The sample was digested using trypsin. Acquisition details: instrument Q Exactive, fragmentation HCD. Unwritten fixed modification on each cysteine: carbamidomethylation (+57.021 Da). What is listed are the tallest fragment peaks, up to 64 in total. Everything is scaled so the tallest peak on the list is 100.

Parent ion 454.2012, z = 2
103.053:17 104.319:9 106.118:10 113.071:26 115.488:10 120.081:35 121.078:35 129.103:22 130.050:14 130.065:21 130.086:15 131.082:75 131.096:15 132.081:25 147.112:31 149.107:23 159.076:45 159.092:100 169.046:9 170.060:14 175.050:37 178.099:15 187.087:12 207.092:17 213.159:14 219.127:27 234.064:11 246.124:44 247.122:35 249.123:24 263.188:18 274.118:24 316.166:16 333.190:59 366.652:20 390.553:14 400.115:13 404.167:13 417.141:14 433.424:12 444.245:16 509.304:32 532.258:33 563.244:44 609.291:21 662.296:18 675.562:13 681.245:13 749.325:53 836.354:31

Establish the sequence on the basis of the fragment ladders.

At charge 2+, a precursor m/z of 454.2012 gives a neutral mass of 906.388 Da.

y ions in order from the C-terminus, measured from water plus a proton (19.018):
y1 147.112: +128.094 = K
y2 333.190: +186.078 = W
y4 563.244: +230.054 = maybe D + D
y5 749.325: +186.081 = W
y6 836.354: +87.029 = S
From the end of the y ladder to the whole peptide (MH+): 71.04 = A

These singly charged ions give only part of the sequence: ASW<230.054>WK.

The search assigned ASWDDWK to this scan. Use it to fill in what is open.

230.054: DD, 230.054 by calculation
The whole peptide comes to 906.387 Da, against 906.388 measured.

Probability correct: 98%
Ion assignments:
y1: 147.112
y2: 333.190
y4: 563.244
y5: 749.325
y6: 836.354
b2: 159.076
y1-H2O: 129.103
y1-NH3: 130.086
y2-NH3: 316.166
y5-NH3²⁺: 366.652
a2: 131.082
int(WDD): 417.141
imm W: 159.092